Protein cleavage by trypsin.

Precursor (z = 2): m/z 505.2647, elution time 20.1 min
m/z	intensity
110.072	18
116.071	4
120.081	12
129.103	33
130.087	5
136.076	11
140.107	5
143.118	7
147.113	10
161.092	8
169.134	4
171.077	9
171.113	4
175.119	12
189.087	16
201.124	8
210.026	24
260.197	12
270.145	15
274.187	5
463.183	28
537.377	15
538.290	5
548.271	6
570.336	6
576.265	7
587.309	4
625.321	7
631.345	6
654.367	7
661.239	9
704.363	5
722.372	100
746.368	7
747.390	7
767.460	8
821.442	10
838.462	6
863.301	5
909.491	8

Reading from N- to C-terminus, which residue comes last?
Lysine, written K.

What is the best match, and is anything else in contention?
TSVPSYDLK
Confidence in the match: 0.99
Not ruled out: -

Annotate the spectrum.
722.37 [y6]; 129.10 [y1-H2O]; 463.18 [PSYD internal]; 189.09 [b2]; 270.15 [b3-H2O]; 260.20 [y2]; 136.08 [immonium Y]; 821.44 [y7]; 147.11 [y1]; 171.08 [b2-H2O]; 161.09 [a2]; 625.32 [y5]; 576.27 [PSYDL internal]; 704.36 [y6-H2O]; 130.09 [y1-NH3]; 538.29 [y4]

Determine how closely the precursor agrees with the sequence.
Taking 505.2637 as the calculated m/z, the error equals +2.0 ppm.

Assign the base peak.
Assignment for m/z 722.372: y6, i.e. the last 6 residues (PSYDLK), charge 1+.

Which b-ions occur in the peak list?
b2.

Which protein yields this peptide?
E1 ubiquitin-activating enzyme (ACA1_261410, L8GHQ6), residues 1016 to 1024.